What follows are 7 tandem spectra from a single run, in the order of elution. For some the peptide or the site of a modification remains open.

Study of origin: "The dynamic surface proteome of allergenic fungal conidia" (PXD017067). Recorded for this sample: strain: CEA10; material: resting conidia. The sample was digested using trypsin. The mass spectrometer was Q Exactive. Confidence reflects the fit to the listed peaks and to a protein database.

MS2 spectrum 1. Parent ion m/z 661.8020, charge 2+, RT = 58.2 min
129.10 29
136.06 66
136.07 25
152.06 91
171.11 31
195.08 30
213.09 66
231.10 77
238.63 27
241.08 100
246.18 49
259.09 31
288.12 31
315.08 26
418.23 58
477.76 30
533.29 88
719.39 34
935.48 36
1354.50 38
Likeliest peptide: EEETDSVTGEVK (prob. 90%)
PTMs: none | Intensity explained: 46%
Fragment ions:
129.10  y1-H2O
231.10  a2
241.08  b2-H2O
246.18  y2
259.09  b2
288.12  internal TGE
533.29  y5
719.39  y7

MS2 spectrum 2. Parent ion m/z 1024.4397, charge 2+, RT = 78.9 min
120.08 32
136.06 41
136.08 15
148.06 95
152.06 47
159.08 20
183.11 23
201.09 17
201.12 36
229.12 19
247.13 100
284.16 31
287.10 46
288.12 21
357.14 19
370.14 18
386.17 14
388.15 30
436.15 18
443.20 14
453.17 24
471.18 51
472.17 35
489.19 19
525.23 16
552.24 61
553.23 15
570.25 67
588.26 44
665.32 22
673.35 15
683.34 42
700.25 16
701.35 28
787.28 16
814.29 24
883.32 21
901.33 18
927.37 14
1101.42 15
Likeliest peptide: GGGDTTVIGGPSGDDGGNSAEVE (prob. 90%)
PTMs: none | Intensity explained: 60%
Fragment ions:
148.06  y1
159.08  internal SA
183.11  internal TV-H2O
201.09  internal AE
201.12  internal TV
229.12  y2-H2O
247.13  y2
287.10  b4
288.12  internal SAE
357.14  internal PSGD
370.14  b5-H2O
388.15  b5
471.18  b6-H2O
472.17  internal PSGDD
489.19  b6
570.25  b7-H2O
588.26  b7
683.34  b8-H2O
701.35  b8

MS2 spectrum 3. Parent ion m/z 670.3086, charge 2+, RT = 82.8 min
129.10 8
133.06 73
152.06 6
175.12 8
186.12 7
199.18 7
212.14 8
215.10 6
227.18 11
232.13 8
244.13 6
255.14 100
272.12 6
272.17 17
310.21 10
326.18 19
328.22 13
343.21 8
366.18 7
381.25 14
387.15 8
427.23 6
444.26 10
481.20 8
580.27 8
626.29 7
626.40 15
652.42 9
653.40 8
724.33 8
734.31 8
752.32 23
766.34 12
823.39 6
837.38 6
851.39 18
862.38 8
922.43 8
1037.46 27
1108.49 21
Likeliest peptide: DGVDVEHVADAVN (prob. 99%)
PTMs: none | Intensity explained: 44%
Fragment ions:
133.06  y1
215.10  y2-NH3
232.13  y2
244.13  a3
272.12  b3
366.18  internal VEH
387.15  b4
481.20  internal DVEH
724.33  a7
734.31  b7-H2O
752.32  b7
823.39  a8
837.38  y8-NH3
851.39  b8
922.43  b9
1037.46  b10
1108.49  b11

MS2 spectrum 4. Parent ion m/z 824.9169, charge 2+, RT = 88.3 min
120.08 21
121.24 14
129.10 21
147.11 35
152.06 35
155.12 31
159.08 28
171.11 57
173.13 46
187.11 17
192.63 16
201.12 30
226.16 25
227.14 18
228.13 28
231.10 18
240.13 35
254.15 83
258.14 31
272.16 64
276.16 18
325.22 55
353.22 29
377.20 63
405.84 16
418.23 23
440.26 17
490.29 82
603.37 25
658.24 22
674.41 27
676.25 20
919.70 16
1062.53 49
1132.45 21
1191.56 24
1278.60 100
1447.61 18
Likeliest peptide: IGTVSEGDSEAILTEK (prob. 99%)
PTMs: none | Intensity explained: 68%
Fragment ions:
129.10  y1-H2O
147.11  y1
159.08  internal GT
171.11  b2
173.13  internal TV-CO
187.11  internal VS
201.12  internal TV
231.10  internal TE
254.15  b3-H2O
258.14  y2-H2O
272.16  b3
276.16  y2
353.22  b4-H2O
377.20  y3
440.26  b5-H2O
490.29  y4
603.37  y5
674.41  y6
1062.53  y10
1191.56  y11
1278.60  y12

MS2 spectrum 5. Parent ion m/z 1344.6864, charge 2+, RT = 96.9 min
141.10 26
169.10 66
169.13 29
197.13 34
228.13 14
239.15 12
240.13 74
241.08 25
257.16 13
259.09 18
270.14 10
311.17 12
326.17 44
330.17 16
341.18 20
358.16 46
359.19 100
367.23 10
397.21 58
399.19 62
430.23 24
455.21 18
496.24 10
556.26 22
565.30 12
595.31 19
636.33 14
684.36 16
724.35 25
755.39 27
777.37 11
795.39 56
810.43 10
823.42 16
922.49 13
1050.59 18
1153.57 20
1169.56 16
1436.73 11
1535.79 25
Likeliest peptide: PVALQHFSTMGQQVPRHHFGRAW selected as M+1 (prob. 35%)
Fragment ions:
169.13  a2
197.13  b2
636.33  y5
1169.56  b11

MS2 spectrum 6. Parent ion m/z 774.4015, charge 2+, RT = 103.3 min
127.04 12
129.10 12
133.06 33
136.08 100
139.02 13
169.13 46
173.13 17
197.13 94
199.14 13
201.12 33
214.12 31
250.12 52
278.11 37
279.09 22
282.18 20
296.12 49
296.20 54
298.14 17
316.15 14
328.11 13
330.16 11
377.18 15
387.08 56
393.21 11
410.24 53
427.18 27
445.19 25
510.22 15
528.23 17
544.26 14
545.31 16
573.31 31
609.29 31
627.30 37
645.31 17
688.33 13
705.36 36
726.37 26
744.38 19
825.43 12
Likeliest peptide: VSLEDTVVPVVNYN (prob. 90%)
PTMs: none | Intensity explained: 56%
Fragment ions:
133.06  y1
136.08  imm Y
278.11  y2-H2O
279.09  y2-NH3
282.18  b3-H2O
296.12  y2
296.20  internal VVP
298.14  internal DTV-H2O
316.15  internal DTV
330.16  internal SLE
377.18  internal VNY
410.24  internal PVVN
445.19  internal SLED
544.26  b5
573.31  internal PVVNY
627.30  b6-H2O
645.31  b6
688.33  y6-NH3
705.36  y6
726.37  b7-H2O
744.38  b7
825.43  b8-H2O

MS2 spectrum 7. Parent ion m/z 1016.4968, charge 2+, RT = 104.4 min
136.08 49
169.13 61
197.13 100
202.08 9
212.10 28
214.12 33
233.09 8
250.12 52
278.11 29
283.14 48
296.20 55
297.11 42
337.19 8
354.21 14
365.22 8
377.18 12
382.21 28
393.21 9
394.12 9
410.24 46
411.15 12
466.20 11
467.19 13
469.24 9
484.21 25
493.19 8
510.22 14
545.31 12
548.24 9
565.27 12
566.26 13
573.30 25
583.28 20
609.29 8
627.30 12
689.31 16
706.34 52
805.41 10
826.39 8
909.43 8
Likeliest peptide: SNPNAVSLEDTVVPVVNYN[+0.9840] (prob. 50%); or SNPNAVSLEDTVVPVVN[+0.9840]YN (prob. 30%)
Fragment ions under the best match:
136.08  imm Y
202.08  b2
283.14  internal PNA
296.20  internal VVP
297.11  y2
377.18  internal VNY
382.21  internal PNAV
394.12  y3-NH3
410.24  internal PVVN
411.15  y3
466.20  b5-H2O
467.19  b5-NH3
469.24  internal PNAVS
484.21  b5
493.19  y4-NH3
510.22  y4
565.27  b6-H2O
566.26  b6-NH3
573.30  internal PVVNY
583.28  b6
609.29  y5
689.31  y6-NH3
706.34  y6
805.41  y7